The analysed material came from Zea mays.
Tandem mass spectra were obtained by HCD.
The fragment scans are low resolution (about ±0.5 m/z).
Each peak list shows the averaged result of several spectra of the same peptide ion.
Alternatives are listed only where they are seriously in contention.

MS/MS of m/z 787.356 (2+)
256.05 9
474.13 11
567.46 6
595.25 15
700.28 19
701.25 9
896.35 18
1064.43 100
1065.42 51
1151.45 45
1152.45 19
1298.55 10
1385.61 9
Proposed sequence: STSFSPATEAMSETK
ID confidence: 0.90
Close rivals: none
Monoisotopic mass: 1572.6978 Da
Share of listed intensity explained: 85%
Assignments:
256.05 9 ?
474.13 11 ?
567.46 6 y11-H2O²⁺
595.25 15 y5
700.28 19 ?
701.25 9 ?
896.35 18 y8
1064.43 100 y10
1065.42 51 y10+i
1151.45 45 y11
1152.45 19 y11+i
1298.55 10 y12
1385.61 9 y13